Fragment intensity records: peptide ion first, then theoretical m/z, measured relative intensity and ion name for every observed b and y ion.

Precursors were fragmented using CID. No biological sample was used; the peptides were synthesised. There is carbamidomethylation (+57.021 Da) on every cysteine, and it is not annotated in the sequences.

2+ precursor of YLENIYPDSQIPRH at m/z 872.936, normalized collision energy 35
277.155 1 b2
312.178 1 y2
406.197 2 b3
409.231 20 y3
475.246 4 y8++
520.240 6 b4
522.315 5 y4
556.778 2 y9++
613.320 1 y10++
633.324 17 b5
650.373 3 y5
670.341 6 y11++
734.863 8 y12++
737.405 17 y6
791.405 1 y13++
795.402 1 b13++
796.388 20 b6
852.432 3 y7
893.440 1 b7
949.485 100 y8
1008.467 3 b8
1095.499 2 b9
1112.548 71 y9
1223.558 3 b10
1225.632 5 y10
1336.642 15 b11
1339.675 3 y11
1433.695 1 b12
1468.718 1 y12
1589.796 4 b13

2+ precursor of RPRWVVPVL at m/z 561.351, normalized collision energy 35
231.170 1 y2
254.161 11 b2
298.674 5 b4++
328.223 22 y3
348.209 7 b5++
397.743 24 b6++
410.262 5 b3
427.292 3 y4
446.269 26 b7++
483.300 7 y8++
495.803 100 b8++
526.360 6 y5
596.342 1 b4
695.410 4 b5
712.439 1 y6
794.478 16 b6
868.540 10 y7
891.531 1 b7
965.593 12 y8

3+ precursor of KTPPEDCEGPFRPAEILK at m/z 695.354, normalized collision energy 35
230.150 1 b2
260.197 1 y2
277.153 1 b5++
287.184 1 y5++
327.203 1 b3
335.710 1 y6++
373.281 1 y3
414.681 1 b7++
424.255 1 b4
479.203 1 b8++
487.295 1 y8++
502.324 1 y4
535.821 1 y9++
553.298 1 b5
556.240 1 b10++
564.332 14 y10++
573.361 1 y5
629.774 1 b11++
668.325 3 b6
670.413 2 y6
707.825 1 b12++
708.869 6 y12++
756.351 1 b13++
766.382 2 y13++
826.515 1 y7
830.904 2 y14++
856.391 3 b15++
879.430 14 y15++
912.933 3 b16++
927.956 100 y16++
957.398 3 b8
969.475 11 b17++
973.583 1 y8
978.480 28 y17++
1014.420 1 b9
1070.636 1 y9
1127.657 1 y10
1416.730 1 y12
1531.757 1 y13
1660.800 1 y14

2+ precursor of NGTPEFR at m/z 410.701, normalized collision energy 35
172.072 9 b2
175.119 5 y1
273.119 46 b3
274.645 10 y4++
322.187 3 y2
325.169 4 y5++
370.172 4 b4
451.230 4 y3
499.215 1 b5
548.283 100 y4
646.283 1 b6
649.330 4 y5
706.352 4 y6

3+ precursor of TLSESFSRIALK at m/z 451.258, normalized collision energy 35
147.113 1 y1
166.121 1 y3++
215.139 8 b2
260.197 1 y2
300.713 1 y5++
302.171 1 b3
331.234 1 y3
344.229 1 y6++
417.763 1 y7++
431.214 1 b4
444.318 1 y4
461.279 1 y8++
511.269 1 b9++
518.246 1 b5
525.801 2 y9++
569.317 100 y10++
603.330 1 b11++
625.859 2 y11++
687.451 1 y6
752.346 1 b7
908.447 1 b8
921.552 1 y8
1092.568 1 b10

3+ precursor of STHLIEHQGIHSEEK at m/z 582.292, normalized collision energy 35
189.087 2 b2
203.103 1 y3++
220.119 1 b4++
246.619 1 y4++
276.155 25 y2
315.148 6 y5++
326.146 18 b3
341.182 1 b6++
371.690 3 y6++
400.201 2 y7++
405.198 2 y3
409.711 8 b7++
439.230 20 b4
464.230 15 y8++
473.741 24 b8++
492.230 13 y4
502.251 6 b9++
532.760 37 y9++
552.314 21 b5
558.793 11 b10++
597.281 12 y10++
627.323 14 b11++
629.289 17 y5
653.823 87 y11++
681.357 12 b6
710.365 100 y12++
735.360 96 b13++
742.373 5 y6
778.894 68 y13++
799.394 56 y7
818.416 13 b7
829.418 2 y14++
927.453 7 y8
946.474 3 b8
1003.496 1 b9
1064.512 2 y9
1116.580 4 b10
1193.555 1 y10
1306.639 1 y11

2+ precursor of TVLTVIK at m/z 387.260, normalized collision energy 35
147.113 1 y1
201.123 31 b2
260.197 1 y2
287.202 1 y5++
314.207 2 b3
336.736 1 y6++
359.265 1 y3
415.255 1 b4
460.313 4 y4
514.324 1 b5
573.397 100 y5
627.408 1 b6
672.465 1 y6

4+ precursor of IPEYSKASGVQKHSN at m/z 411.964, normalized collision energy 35
133.061 1 y1
205.107 1 y5+++
211.144 1 b2
220.093 1 y2
243.127 1 y4++
257.137 1 y7+++
286.147 1 y8+++
307.156 1 y5++
309.826 1 y9+++
340.187 1 b3
357.152 1 y3
359.692 1 b6++
381.535 1 y11+++
385.201 1 y7++
395.211 1 b7++
428.717 1 y8++
430.235 1 b12+++
435.890 1 y12+++
438.727 1 b8++
467.237 2 b9++
475.921 1 b13+++
503.250 1 b4
511.255 100 y14+++
516.772 1 b10++
528.283 1 y10++
571.799 1 y11++
580.801 1 b11++
590.282 1 b5
613.305 1 y5
644.848 1 b12++
653.331 2 y12++
712.374 1 y6
713.378 1 b13++
717.852 1 y13++
718.377 1 b6
769.395 1 y7
789.414 1 b7
856.427 1 y8
876.446 1 b8
927.464 1 y9
933.468 1 b9
1160.595 1 b11